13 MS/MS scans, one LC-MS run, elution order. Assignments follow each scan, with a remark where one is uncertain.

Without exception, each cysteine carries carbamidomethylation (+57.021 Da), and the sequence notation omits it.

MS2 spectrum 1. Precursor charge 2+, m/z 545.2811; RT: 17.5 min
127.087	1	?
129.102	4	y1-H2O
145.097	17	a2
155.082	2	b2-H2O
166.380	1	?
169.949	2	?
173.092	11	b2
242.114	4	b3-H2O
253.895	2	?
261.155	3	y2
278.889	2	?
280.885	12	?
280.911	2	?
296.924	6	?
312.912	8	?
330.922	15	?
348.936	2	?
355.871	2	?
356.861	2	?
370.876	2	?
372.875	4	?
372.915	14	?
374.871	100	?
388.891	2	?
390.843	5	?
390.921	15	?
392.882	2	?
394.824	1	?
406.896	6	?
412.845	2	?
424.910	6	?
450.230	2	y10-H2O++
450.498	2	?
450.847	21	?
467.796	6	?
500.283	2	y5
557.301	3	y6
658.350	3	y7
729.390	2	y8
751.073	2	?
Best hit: TASTATGPAANK - 95%

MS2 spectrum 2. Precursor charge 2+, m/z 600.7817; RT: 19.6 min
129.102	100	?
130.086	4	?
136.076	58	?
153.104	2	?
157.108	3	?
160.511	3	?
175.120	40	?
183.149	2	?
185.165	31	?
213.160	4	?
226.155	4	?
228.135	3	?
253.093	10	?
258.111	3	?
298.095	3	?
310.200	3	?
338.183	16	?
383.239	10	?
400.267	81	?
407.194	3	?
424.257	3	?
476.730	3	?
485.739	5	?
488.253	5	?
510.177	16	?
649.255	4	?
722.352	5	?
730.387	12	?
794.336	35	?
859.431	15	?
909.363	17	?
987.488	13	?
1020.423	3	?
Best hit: no reliable match

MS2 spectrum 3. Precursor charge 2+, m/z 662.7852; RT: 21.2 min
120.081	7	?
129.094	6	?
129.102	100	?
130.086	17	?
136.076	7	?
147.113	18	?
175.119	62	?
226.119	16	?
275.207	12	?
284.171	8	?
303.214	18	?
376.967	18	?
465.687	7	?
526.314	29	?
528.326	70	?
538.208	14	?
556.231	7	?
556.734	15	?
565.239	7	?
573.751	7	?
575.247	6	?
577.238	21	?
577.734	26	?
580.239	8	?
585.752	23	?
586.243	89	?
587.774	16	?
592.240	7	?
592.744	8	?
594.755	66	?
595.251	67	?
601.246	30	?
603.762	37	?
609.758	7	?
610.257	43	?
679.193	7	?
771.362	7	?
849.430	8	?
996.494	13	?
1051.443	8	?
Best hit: unidentified

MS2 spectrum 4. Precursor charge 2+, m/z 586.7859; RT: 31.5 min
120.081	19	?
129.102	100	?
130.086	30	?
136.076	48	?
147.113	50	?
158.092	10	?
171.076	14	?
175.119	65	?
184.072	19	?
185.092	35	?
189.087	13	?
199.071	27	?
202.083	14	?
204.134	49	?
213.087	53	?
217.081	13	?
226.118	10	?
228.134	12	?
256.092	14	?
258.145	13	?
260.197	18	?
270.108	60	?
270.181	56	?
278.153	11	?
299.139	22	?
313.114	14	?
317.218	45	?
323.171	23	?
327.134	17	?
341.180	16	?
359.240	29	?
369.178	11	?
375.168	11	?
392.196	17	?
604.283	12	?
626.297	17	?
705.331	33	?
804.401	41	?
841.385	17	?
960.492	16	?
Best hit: unassigned

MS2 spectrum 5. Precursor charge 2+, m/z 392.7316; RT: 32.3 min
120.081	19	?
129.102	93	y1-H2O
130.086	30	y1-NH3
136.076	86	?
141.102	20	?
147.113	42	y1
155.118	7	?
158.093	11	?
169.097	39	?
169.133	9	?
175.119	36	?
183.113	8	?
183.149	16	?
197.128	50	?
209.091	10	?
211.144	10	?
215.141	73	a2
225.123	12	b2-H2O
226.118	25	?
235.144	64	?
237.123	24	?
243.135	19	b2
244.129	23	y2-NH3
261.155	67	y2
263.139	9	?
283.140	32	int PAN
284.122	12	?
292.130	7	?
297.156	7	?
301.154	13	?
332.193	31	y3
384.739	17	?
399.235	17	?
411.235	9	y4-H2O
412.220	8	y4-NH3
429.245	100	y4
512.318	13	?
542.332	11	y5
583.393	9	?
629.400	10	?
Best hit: ELLPANK - 90%

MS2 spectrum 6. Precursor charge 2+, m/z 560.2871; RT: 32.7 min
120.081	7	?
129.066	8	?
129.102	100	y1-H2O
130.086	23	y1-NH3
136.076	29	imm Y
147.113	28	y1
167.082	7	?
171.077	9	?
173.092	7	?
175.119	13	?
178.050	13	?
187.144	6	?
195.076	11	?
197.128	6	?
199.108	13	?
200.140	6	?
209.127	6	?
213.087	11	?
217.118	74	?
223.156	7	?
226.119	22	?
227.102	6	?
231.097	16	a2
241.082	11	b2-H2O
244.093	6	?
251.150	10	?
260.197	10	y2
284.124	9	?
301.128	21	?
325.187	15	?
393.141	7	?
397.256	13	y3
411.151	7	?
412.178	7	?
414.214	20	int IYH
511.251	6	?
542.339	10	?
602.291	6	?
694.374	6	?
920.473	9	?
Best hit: EESTIYHIK - 75%

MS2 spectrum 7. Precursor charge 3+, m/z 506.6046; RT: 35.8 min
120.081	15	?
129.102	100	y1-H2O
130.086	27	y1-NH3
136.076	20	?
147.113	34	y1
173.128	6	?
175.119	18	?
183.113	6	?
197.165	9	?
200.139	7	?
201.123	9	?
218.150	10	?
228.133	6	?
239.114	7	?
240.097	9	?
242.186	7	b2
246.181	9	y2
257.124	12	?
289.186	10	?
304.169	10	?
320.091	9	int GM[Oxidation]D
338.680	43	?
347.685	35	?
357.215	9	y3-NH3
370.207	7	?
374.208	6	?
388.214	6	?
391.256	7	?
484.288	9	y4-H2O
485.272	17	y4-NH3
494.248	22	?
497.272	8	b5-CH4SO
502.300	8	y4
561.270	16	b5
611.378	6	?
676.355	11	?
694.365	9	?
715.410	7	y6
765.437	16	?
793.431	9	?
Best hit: IKGM[Oxidation]DLENVQQVK - 98%

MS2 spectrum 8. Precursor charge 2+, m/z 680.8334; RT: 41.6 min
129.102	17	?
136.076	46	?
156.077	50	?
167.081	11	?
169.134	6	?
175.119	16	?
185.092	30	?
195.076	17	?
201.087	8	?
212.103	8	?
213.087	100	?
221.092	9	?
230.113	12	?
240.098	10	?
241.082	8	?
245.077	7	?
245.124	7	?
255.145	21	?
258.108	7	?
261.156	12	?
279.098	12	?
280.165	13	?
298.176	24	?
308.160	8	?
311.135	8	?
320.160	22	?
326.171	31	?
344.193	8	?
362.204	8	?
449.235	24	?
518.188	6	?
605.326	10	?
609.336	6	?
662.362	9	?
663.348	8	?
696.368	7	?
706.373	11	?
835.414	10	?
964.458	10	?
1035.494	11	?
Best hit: none found

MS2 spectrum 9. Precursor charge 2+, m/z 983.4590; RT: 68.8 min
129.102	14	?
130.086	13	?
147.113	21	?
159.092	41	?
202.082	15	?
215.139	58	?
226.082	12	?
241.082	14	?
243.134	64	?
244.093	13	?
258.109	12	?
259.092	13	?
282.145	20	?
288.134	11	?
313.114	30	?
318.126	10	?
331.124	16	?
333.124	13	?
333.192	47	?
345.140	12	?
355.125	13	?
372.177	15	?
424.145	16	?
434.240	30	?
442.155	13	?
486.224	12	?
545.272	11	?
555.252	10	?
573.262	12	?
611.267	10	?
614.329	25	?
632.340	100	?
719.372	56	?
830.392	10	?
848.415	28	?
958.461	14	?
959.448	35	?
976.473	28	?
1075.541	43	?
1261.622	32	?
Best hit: unidentified

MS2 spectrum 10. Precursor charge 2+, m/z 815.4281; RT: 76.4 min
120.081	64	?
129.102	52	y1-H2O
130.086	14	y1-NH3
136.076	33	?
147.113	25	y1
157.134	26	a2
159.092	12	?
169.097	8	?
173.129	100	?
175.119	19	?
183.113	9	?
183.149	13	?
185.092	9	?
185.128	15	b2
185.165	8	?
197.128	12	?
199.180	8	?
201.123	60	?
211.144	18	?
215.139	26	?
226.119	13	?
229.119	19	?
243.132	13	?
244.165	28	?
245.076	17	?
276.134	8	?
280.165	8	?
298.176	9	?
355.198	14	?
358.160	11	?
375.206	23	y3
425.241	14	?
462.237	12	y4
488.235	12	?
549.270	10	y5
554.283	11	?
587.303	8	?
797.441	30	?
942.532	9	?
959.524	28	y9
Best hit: ALDSNGLPSLLSSPMK - 90%

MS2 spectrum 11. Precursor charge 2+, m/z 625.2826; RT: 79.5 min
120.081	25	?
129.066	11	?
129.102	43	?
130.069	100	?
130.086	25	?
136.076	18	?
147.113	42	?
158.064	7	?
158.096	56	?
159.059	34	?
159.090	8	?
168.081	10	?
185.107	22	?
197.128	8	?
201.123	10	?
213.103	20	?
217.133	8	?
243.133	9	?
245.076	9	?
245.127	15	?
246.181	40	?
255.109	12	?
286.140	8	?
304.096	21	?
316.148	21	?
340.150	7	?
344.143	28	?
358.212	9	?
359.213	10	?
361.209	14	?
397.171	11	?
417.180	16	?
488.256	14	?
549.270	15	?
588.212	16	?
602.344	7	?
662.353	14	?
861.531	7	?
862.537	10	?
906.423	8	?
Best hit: no reliable match

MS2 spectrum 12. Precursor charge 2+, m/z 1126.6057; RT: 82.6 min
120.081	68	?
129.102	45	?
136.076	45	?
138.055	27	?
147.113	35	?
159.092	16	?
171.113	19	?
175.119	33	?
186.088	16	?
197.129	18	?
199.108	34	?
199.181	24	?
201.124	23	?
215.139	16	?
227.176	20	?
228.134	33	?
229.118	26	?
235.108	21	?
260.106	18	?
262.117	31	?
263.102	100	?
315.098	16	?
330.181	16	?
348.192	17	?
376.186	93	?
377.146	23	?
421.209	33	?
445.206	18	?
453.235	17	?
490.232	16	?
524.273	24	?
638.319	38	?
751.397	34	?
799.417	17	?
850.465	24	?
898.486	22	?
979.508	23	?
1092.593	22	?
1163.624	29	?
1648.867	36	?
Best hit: unassigned

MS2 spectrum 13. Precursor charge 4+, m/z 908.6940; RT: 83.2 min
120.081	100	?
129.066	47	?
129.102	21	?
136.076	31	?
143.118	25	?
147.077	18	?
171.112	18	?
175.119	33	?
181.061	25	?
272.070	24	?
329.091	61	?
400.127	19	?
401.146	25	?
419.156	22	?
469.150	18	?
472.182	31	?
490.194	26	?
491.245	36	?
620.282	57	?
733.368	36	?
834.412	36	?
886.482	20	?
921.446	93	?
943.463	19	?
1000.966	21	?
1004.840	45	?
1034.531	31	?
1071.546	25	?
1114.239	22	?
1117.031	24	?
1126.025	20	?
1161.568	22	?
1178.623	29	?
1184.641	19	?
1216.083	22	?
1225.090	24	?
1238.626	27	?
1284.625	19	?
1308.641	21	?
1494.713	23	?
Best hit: no peptide assigned

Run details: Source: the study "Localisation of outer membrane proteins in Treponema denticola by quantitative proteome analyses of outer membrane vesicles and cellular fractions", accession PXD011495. Sample: Treponema denticola ATCC 35405. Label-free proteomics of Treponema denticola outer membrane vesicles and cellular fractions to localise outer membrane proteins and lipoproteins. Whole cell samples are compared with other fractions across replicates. SDS-PAGE for 6 min, in-gel trypsin digestion, Orbitrap (Q Exactive) LC-MS/MS, label-free quantification with MaxQuant. Experimental condition: strain: ATCC 35405. Protease for the digest: trypsin. The spectra were recorded on Q Exactive.